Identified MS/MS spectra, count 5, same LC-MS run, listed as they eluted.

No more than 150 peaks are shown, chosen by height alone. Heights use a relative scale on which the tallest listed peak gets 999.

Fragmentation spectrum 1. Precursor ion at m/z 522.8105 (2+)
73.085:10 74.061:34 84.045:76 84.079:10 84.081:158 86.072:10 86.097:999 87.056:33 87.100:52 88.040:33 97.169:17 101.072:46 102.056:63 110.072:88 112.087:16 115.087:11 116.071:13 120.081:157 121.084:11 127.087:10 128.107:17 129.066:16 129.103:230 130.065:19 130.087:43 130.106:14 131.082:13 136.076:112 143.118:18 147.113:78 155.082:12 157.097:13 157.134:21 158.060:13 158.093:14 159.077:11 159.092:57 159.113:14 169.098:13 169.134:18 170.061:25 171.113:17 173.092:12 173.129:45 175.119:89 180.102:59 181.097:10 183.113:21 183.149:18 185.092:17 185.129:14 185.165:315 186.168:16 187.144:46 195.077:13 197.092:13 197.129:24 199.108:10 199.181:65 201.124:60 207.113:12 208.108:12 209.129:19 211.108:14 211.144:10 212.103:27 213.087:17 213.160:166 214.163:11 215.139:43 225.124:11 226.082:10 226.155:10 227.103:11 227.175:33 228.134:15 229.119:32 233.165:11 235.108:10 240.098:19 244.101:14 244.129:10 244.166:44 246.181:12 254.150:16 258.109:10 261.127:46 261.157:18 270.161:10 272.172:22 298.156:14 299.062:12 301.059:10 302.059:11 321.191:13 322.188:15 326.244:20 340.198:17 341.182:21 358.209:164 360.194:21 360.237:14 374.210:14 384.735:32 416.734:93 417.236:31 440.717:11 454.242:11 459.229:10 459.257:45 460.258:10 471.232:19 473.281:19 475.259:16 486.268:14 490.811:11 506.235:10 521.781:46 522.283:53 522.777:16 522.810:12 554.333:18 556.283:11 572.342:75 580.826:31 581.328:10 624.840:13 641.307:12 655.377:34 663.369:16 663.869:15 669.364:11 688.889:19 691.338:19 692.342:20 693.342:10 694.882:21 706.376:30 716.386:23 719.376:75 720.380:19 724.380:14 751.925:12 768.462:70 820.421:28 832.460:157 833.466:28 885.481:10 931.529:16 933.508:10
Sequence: LVLM[+15.9949]LTPNK - firm
Chemical formula: C47H85N11O13S
Monoisotopic mass: 1043.6049 Da
Share of listed intensity explained: 59%
Measured neutral mass: 1043.606 Da
Ions assigned:
* 147.11 = y1
* 261.16 = y2
* 358.21 = y3
* 459.26 = y4
* 572.34 = y5
* 719.38 = y6
* 360.19 = y6 2+
* 832.46 = y7
* 416.73 = y7 2+
* 931.53 = y8
* 213.16 = b2
* 326.24 = b3
* 473.28 = b4
* 129.10 = y1-H2O
* 130.09 = y1-NH3
* 244.13 = y2-NH3
* 340.20 = y3-H2O
* 341.18 = y3-NH3
* 554.33 = y5-H2O
* 655.38 = y6-CH4SO
* 768.46 = y7-CH4SO
* 384.74 = y7-CH4SO 2+
* 185.17 = a2
* 490.81 = precursor-CH4SO 2+
* 522.81 = precursor 2+
* 171.11 = internal TP-CO
* 181.10 = internal TP-H2O
* 187.14 = internal LT-CO
* 197.13 = internal LT-H2O
* 199.11 = internal TP
* 212.10 = internal PN
* 215.14 = internal LT
* 261.13 = internal LM[+15.9949]
* 374.21 = internal LM[+15.9949]L
* 459.23 = internal M[+15.9949]LTP
* 475.26 = internal LM[+15.9949]LT
* 74.06 = imm(T)
* 84.08 = imm(K-NH3)
* 86.10 = imm(L/I)
* 87.06 = imm(N)
* 87.10 = imm(L/I) iso1
* 130.11 = y1-H2O iso1
* 186.17 = a2 iso1
* 214.16 = b2 iso1
* 417.24 = y7 2+ iso1
* 460.26 = y4 iso1
* 720.38 = y6 iso1
* 833.47 = y7 iso1

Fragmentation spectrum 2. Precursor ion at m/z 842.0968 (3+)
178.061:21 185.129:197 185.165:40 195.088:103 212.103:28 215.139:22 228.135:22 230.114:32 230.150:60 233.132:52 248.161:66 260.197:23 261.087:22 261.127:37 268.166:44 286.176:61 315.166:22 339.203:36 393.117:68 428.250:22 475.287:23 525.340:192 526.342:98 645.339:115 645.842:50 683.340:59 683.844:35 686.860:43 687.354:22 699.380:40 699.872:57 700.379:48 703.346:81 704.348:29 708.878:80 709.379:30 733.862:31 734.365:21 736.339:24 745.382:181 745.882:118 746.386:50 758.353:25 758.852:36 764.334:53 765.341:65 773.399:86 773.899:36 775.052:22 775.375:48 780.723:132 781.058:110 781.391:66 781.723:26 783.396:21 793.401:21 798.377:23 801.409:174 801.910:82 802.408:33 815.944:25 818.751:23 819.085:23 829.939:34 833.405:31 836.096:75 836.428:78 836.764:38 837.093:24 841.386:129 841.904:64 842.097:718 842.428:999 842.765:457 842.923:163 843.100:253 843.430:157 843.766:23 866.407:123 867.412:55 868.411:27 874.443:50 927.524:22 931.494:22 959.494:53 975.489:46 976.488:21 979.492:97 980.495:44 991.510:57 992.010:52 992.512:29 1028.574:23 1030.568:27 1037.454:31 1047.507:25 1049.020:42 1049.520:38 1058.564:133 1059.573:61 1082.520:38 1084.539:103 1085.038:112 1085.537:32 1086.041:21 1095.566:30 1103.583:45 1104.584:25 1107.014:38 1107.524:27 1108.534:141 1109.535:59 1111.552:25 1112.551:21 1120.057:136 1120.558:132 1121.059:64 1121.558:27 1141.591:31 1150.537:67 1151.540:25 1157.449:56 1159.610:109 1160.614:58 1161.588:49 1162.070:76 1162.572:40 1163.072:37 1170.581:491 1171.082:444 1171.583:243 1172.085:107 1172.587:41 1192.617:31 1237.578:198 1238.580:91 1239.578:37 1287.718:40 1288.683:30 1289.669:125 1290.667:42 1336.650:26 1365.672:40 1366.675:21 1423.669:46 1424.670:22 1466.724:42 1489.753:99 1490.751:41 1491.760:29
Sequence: AITAADRPYVTKEELYC[+125.0477]NLTK - firm
Chemical formula: C112H178N28O36S
Monoisotopic mass: 2523.2679 Da
Share of listed intensity explained: 68%
Measured neutral mass: 2523.269 Da
Ions assigned:
* 248.16 = y2
* 475.29 = y4
* 703.35 = y5
* 866.41 = y6
* 979.49 = y7
* 1108.53 = y8
* 1237.58 = y9
* 1365.67 = y10
* 683.34 = y10 2+
* 1466.72 = y11
* 733.86 = y11 2+
* 783.40 = y12 2+
* 991.51 = y15 2+
* 1049.02 = y16 2+
* 1084.54 = y17 2+
* 1120.06 = y18 2+
* 1170.58 = y19 2+
* 780.72 = y19 3+
* 185.13 = b2
* 286.18 = b3
* 428.25 = b5
* 699.38 = b7
* 959.49 = b9
* 1058.56 = b10
* 1159.61 = b11
* 708.88 = b13 2+
* 773.40 = b14 2+
* 829.94 = b15 2+
* 1082.52 = b18 2+
* 230.15 = y2-H2O
* 1111.55 = y18-NH3 2+
* 1162.07 = y19-NH3 2+
* 268.17 = b3-H2O
* 339.20 = b4-H2O
* 1141.59 = b11-H2O
* 699.87 = b13-H2O 2+
* 931.49 = a9
* 1030.57 = a10
* 836.10 = precursor-H2O 3+
* 842.10 = precursor 3+
* 215.14 = internal IT
* 228.14 = internal NL
* 683.84 = y10 2+ iso1
* 700.38 = b13-H2O 2+ iso1
* 704.35 = y5 iso1
* 709.38 = b13 2+ iso1
* 734.37 = y11 2+ iso1
* 773.90 = b14 2+ iso1
* 781.06 = y19 3+ iso1
* 781.39 = y19 3+ iso2
* 781.72 = y19 3+ iso3
* 836.43 = precursor-H2O 3+ iso1
* 836.76 = precursor-H2O 3+ iso2
* 837.09 = precursor-H2O 3+ iso3
* 842.43 = precursor 3+ iso1
* 842.77 = precursor 3+ iso2
* 843.10 = precursor 3+ iso3
* 867.41 = y6 iso1
* 868.41 = y6 iso2
* 980.50 = y7 iso1
* 992.01 = y15 2+ iso1
* 992.51 = y15 2+ iso2
* 1049.52 = y16 2+ iso1
* 1059.57 = b10 iso1
* 1085.04 = y17 2+ iso1
* 1085.54 = y17 2+ iso2
* 1086.04 = y17 2+ iso3
* 1109.54 = y8 iso1
* 1120.56 = y18 2+ iso1
* 1121.06 = y18 2+ iso2
* 1121.56 = y18 2+ iso3
* 1160.61 = b11 iso1
* 1162.57 = y19-NH3 2+ iso1
* 1163.07 = y19-NH3 2+ iso2
* 1171.08 = y19 2+ iso1
* 1171.58 = y19 2+ iso2
* 1172.09 = y19 2+ iso3
* 1238.58 = y9 iso1
* 1239.58 = y9 iso2
* 1366.68 = y10 iso1

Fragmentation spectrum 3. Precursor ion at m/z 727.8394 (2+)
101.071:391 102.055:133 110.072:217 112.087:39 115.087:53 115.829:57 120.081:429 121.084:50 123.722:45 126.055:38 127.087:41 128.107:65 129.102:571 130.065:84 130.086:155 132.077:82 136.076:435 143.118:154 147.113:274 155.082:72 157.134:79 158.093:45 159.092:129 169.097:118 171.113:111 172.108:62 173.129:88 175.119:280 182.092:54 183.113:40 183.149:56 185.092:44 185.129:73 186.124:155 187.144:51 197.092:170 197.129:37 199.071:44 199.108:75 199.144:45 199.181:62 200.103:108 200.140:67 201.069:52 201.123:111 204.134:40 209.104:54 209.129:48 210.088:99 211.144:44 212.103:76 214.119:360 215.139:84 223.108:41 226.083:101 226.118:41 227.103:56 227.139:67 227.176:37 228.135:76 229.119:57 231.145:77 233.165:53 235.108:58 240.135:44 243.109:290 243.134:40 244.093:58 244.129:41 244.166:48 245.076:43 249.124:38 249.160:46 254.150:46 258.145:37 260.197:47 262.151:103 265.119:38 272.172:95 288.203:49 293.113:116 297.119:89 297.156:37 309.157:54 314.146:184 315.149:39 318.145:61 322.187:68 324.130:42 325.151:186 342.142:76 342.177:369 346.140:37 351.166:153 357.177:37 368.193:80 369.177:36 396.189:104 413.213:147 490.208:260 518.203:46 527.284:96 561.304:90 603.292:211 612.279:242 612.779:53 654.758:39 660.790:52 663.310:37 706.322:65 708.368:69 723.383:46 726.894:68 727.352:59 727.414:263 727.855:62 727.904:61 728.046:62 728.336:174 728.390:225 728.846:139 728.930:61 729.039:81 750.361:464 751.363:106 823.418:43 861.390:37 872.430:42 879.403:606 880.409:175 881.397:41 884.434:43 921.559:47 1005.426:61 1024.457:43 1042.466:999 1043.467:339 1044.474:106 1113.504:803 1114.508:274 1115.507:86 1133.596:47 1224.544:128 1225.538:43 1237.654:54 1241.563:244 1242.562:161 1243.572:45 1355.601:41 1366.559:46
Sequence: VNQAYEFLC[+125.0477]SR - firm
Chemical formula: C64H95N17O20S
Monoisotopic mass: 1453.6660 Da
Share of listed intensity explained: 55%
Measured neutral mass: 1453.664 Da
Ions assigned:
* 175.12 = y1
* 262.15 = y2
* 490.21 = y3
* 603.29 = y4
* 750.36 = y5
* 879.40 = y6
* 1042.47 = y7
* 1113.50 = y8
* 1241.56 = y9
* 1355.60 = y10
* 214.12 = b2
* 342.18 = b3
* 413.21 = b4
* 158.09 = y1-NH3
* 861.39 = y6-H2O
* 1024.46 = y7-H2O
* 1224.54 = y9-NH3
* 612.28 = y9-H2O 2+
* 197.09 = b2-NH3
* 325.15 = b3-NH3
* 396.19 = b4-NH3
* 186.12 = a2
* 172.11 = internal QA-CO
* 200.10 = internal QA
* 235.11 = internal AY
* 243.11 = internal NQ
* 265.12 = internal YE-CO
* 293.11 = internal YE
* 314.15 = internal NQA
* 101.07 = imm(Q)
* 102.06 = imm(E)
* 112.09 = imm(R-NH3)
* 120.08 = imm(F)
* 136.08 = imm(Y)
* 121.08 = imm(F) iso1
* 315.15 = internal NQA iso1
* 612.78 = y9-H2O 2+ iso1
* 751.36 = y5 iso1
* 880.41 = y6 iso1
* 1043.47 = y7 iso1
* 1044.47 = y7 iso2
* 1114.51 = y8 iso1
* 1115.51 = y8 iso2
* 1225.54 = y9-NH3 iso1
* 1242.56 = y9 iso1
* 1243.57 = y9 iso2

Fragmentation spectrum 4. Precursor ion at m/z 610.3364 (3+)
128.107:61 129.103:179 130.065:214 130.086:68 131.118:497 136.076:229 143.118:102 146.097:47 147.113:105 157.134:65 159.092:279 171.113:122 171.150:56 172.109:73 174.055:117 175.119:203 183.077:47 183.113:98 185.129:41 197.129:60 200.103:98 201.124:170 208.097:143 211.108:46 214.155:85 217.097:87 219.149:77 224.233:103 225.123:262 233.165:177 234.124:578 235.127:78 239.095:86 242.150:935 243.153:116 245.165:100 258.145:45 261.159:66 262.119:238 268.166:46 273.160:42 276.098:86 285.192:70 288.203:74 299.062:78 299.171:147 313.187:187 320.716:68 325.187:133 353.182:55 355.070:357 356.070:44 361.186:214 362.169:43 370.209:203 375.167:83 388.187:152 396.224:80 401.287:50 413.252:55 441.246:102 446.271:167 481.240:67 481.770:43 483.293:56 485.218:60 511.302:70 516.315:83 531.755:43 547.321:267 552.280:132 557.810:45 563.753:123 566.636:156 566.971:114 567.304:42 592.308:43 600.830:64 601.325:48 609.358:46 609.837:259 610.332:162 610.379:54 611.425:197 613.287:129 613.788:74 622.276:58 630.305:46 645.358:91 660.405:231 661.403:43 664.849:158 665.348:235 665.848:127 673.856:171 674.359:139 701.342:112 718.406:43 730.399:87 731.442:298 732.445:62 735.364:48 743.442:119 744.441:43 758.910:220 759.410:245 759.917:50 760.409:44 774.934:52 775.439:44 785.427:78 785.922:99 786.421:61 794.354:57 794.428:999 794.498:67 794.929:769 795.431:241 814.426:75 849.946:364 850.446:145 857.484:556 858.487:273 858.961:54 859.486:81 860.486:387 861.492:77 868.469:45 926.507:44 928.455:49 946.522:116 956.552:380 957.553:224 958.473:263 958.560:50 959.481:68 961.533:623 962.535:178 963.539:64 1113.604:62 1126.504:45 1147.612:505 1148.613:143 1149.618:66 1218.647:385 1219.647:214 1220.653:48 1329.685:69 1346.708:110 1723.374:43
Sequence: LQAGIQAWTEALTGNKK - firm
Chemical formula: C81H133N23O25
Monoisotopic mass: 1827.9843 Da
Share of listed intensity explained: 53%
Measured neutral mass: 1827.987 Da
Ions assigned:
* 147.11 = y1
* 446.27 = y4
* 547.32 = y5
* 660.41 = y6
* 731.44 = y7
* 860.49 = y8
* 961.53 = y9
* 1147.61 = y10
* 1218.65 = y11
* 1346.71 = y12
* 673.86 = y12 2+
* 730.40 = y13 2+
* 758.91 = y14 2+
* 794.43 = y15 2+
* 242.15 = b2
* 313.19 = b3
* 370.21 = b4
* 483.29 = b5
* 868.47 = b8
* 129.10 = y1-H2O
* 130.09 = y1-NH3
* 1329.69 = y12-NH3
* 664.85 = y12-H2O 2+
* 665.35 = y12-NH3 2+
* 785.43 = y15-H2O 2+
* 785.92 = y15-NH3 2+
* 849.95 = y16-NH3 2+
* 225.12 = b2-NH3
* 353.18 = b4-NH3
* 214.16 = a2
* 285.19 = a3
* 610.33 = precursor 3+
* 143.12 = internal GI-CO
* 157.13 = internal AL-CO
* 171.11 = internal GI
* 172.11 = internal QA-CO
* 185.13 = internal AL
* 200.10 = internal QA
* 299.17 = internal GIQ
* 159.09 = imm(W)
* 243.15 = b2 iso1
* 661.40 = y6 iso1
* 665.85 = y12-NH3 2+ iso1
* 674.36 = y12 2+ iso1
* 732.45 = y7 iso1
* 759.41 = y14 2+ iso1
* 759.92 = y14 2+ iso2
* 786.42 = y15-NH3 2+ iso1
* 794.93 = y15 2+ iso1
* 795.43 = y15 2+ iso2
* 850.45 = y16-NH3 2+ iso1
* 861.49 = y8 iso1
* 962.54 = y9 iso1
* 963.54 = y9 iso2
* 1148.61 = y10 iso1
* 1149.62 = y10 iso2
* 1219.65 = y11 iso1
* 1220.65 = y11 iso2

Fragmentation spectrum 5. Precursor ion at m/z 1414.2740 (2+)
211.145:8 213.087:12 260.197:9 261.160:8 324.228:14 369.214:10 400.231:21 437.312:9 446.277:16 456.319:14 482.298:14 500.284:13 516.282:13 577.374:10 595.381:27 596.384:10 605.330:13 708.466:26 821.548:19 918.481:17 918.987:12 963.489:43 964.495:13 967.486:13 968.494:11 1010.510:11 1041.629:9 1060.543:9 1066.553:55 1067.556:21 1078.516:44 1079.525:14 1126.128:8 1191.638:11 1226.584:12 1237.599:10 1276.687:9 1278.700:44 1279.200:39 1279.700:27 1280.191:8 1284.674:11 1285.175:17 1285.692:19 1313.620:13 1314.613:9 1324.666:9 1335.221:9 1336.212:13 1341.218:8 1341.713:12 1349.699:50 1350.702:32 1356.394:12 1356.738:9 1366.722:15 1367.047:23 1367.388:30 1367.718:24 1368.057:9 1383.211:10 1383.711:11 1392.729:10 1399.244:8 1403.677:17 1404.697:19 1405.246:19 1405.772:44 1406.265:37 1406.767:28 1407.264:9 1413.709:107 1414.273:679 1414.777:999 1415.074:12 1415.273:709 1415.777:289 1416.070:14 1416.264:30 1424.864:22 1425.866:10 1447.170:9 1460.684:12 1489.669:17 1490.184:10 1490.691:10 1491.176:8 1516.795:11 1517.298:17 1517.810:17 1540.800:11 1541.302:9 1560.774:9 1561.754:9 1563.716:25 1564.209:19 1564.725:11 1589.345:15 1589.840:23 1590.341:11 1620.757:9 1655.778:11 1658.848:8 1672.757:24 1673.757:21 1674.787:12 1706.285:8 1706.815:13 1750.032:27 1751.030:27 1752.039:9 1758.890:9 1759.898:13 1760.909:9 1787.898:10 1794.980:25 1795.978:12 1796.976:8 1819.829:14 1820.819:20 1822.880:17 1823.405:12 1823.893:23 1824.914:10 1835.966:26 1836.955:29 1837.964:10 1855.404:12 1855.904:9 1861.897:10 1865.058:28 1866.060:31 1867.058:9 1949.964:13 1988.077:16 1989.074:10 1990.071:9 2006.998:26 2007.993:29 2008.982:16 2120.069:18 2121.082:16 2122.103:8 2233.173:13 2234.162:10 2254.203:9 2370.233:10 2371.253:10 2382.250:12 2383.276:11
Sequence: SALPLLLLGYQVRPIDDSSTNQWIK - firm
Chemical formula: C129H207N33O38
Monoisotopic mass: 2826.5280 Da
Share of listed intensity explained: 71%
Measured neutral mass: 2826.533 Da
Ions assigned:
* 260.20 = y2
* 446.28 = y3
* 963.49 = y8
* 1078.52 = y9
* 1403.68 = y12
* 1658.85 = y14
* 1949.96 = y16
* 2007.00 = y17
* 2120.07 = y18
* 1060.54 = y18 2+
* 2233.17 = y19
* 1278.70 = y22 2+
* 1335.22 = y23 2+
* 369.21 = b4
* 482.30 = b5
* 595.38 = b6
* 708.47 = b7
* 821.55 = b8
* 1041.63 = b10
* 1424.86 = b13
* 1750.03 = b16
* 1865.06 = b17
* 2254.20 = b21
* 2382.25 = b22
* 1191.64 = b22 2+
* 1284.67 = b23 2+
* 1341.22 = b24 2+
* 577.37 = b6-H2O
* 1405.77 = precursor-NH3 2+
* 1414.27 = precursor 2+
* 324.23 = internal LPL
* 437.31 = internal LPLL
* 596.38 = b6 iso1
* 964.50 = y8 iso1
* 1079.53 = y9 iso1
* 1279.20 = y22 2+ iso1
* 1279.70 = y22 2+ iso2
* 1280.19 = y22 2+ iso3
* 1285.18 = b23 2+ iso1
* 1341.71 = b24 2+ iso1
* 1406.27 = precursor-NH3 2+ iso1
* 1406.77 = precursor-NH3 2+ iso2
* 1407.26 = precursor-NH3 2+ iso3
* 1414.78 = precursor 2+ iso1
* 1415.27 = precursor 2+ iso2
* 1415.78 = precursor 2+ iso3
* 1425.87 = b13 iso1
* 1751.03 = b16 iso1
* 1752.04 = b16 iso2
* 1866.06 = b17 iso1
* 1867.06 = b17 iso2
* 2007.99 = y17 iso1
* 2008.98 = y17 iso2
* 2121.08 = y18 iso1
* 2122.10 = y18 iso2
* 2234.16 = y19 iso1

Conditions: In terms of species, the sample is from Drosophila melanogaster. The study asks how the E3 ubiquitin ligase Hakai contributes to the m6A mRNA methyltransferase complex in Drosophila S2R+ cells. Proteome analyses compared Hakai-depleted cells with lacZ dsRNA control cells using SILAC forward and reverse label swaps, and label-free proteomes were acquired for control knockdowns. Recorded for this sample: strain: S2R+; material: cells; genotype: control knockdown (lacZ dsRNA). Protein digestion was performed with trypsin. These are HCD spectra acquired on Q Exactive Plus.